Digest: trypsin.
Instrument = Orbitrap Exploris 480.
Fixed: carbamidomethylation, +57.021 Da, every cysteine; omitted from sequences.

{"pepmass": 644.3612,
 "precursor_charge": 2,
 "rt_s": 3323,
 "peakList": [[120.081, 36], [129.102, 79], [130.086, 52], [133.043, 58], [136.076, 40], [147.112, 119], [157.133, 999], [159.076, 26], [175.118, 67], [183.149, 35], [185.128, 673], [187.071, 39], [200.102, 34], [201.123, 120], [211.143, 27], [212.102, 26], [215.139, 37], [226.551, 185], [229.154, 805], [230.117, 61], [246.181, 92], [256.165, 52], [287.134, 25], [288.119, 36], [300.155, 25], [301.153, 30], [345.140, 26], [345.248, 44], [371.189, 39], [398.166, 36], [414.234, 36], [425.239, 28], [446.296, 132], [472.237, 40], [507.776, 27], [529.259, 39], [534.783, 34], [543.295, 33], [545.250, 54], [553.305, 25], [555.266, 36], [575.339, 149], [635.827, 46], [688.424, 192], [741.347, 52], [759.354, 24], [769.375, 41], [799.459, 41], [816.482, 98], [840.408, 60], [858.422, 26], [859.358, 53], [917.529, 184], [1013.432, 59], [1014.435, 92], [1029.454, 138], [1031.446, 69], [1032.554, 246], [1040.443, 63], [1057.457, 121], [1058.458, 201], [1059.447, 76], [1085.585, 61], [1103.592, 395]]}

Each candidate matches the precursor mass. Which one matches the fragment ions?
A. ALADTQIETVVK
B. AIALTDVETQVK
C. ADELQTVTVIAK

Select A (ALADTQIETVVK).

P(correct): 0.99
Assignments: 147.112: y1+ | 246.181: y2+ | 345.248: y3+ | 446.296: y4+ | 575.339: y5+ | 688.424: y6+ | 816.482: y7+ | 917.529: y8+ | 1032.554: y9+ | 1103.592: y10+ | 185.128: b2+ | 256.165: b3+ | 371.189: b4+ | 472.237: b5+ | 129.102: y1-H2O+ | 130.086: y1-NH3+ | 229.154: y2-NH3+ | 799.459: y7-NH3+ | 507.776: y9-H2O++ | 1085.585: y10-H2O+ | 543.295: y10-H2O++ | 157.133: a2+ | 159.076: int. AD-CO | 187.071: int. AD | 201.123: int. TV | 288.119: int. ADT | 300.155: int. LAD | 345.140: int. DTQ